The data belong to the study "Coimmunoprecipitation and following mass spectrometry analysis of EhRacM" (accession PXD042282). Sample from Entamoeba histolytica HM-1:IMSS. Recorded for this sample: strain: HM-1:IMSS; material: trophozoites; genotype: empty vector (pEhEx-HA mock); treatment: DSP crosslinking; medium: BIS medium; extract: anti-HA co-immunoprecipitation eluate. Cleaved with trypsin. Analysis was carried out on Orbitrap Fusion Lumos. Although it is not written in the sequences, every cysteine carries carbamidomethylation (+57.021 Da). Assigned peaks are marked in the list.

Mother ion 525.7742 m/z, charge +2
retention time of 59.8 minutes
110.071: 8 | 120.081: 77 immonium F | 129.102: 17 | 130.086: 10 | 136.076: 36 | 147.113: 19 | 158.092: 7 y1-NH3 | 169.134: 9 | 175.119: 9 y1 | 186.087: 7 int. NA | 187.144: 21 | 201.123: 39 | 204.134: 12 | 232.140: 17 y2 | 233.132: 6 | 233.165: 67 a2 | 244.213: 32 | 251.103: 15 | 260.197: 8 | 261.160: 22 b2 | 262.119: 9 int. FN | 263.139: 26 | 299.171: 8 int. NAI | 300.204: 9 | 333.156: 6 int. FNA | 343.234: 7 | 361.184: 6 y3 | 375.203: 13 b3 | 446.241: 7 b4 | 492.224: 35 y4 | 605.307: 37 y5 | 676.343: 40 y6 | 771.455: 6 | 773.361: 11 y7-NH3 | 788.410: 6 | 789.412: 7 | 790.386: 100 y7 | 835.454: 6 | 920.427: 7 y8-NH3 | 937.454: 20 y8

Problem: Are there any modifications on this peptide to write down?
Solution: No modifications to list.

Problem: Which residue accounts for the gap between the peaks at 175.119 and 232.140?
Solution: The observed gap, 57.021, agrees with the residue mass of glycine (G), 57.021.

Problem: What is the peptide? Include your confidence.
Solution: LFNAIMEGR - 99%

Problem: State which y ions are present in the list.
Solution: y1, y2, y3, y4, y5, y6, y7 and y8.

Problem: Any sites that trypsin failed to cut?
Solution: No.

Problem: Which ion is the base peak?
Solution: Identity of m/z 790.386: y7 - the last 7 residues (NAIMEGR), charge 1+.

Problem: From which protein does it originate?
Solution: Elongation factor 2 (EHI_166810, B1N306), residues 282 to 290 (not unique: other genes encoding it, 2).